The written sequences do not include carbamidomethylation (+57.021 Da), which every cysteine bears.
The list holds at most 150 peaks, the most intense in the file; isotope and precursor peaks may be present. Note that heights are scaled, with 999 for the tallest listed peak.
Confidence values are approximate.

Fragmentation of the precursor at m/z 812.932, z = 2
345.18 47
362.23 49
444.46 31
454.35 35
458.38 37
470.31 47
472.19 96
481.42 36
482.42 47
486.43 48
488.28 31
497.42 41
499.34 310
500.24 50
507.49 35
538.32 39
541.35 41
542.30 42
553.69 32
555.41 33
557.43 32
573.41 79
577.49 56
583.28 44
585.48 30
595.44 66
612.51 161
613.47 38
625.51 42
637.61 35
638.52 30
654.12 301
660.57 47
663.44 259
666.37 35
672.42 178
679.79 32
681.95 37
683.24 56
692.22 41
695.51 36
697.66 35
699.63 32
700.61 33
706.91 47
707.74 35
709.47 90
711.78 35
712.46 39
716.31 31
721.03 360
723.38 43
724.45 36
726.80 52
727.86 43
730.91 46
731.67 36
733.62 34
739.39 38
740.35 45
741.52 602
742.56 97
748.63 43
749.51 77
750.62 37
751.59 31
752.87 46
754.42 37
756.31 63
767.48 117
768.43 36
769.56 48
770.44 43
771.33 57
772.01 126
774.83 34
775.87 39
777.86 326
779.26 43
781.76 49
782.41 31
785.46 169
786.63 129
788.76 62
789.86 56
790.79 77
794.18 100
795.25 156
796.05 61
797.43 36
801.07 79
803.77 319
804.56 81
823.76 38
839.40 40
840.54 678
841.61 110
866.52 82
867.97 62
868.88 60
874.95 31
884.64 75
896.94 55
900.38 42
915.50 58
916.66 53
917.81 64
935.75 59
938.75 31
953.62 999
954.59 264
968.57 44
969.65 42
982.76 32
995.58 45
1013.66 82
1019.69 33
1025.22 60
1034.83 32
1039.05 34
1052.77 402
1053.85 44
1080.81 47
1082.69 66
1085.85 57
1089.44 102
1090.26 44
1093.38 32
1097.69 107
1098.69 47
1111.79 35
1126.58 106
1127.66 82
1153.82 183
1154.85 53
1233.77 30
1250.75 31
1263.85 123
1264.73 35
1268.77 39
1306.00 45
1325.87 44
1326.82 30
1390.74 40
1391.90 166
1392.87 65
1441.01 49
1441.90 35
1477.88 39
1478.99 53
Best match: ALDGDTVIVEIHQSK
Reliability: confident, 99%
PTMs: none; Calculated monoisotopic mass: 1623.8468 Da; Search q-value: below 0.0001; Protein: Ribonuclease R (rnr, A0A0H3KBL1); Location: 107-121
Annotation:
362.23 y3
454.35 b5-H2O
472.19 b5
499.34 y4
500.24 y4 iso1
555.41 b6-H2O
573.41 b6
612.51 y5
613.47 y5 iso1
663.44 y12²⁺
672.42 b7
721.03 y13²⁺
741.52 y6
742.56 y6 iso1
767.48 b8-H2O
768.43 b8-H2O iso1
777.86 y14²⁺
785.46 b8
803.77 p-H2O²⁺
840.54 y7
841.61 y7 iso1
866.52 b9-H2O
884.64 b9
953.62 y8
954.59 y8 iso1
995.58 b10-H2O
1013.66 b10
1052.77 y9
1053.85 y9 iso1
1126.58 b11
1127.66 b11 iso1
1153.82 y10
1154.85 y10 iso1
1250.75 y11-H2O
1263.85 b12
1264.73 b12 iso1
1268.77 y11
1325.87 y12
1326.82 y12 iso1
1391.90 b13
1392.87 b13 iso1
1478.99 b14

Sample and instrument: The sample is from Staphylococcus aureus subsp. aureus str. Newman. Sample details: strain: Newman; material: cells; medium: chemically defined medium without methionine; treatment: methionine addition after methionine deprivation; dose: 10 mM methionine; time: 240 min after methionine addition; method: Orbitrap Elite, label-free. Proteins were subjected to digestion with trypsin. Frag. method: CID. MS2 resolution: low (0.5 m/z tolerance).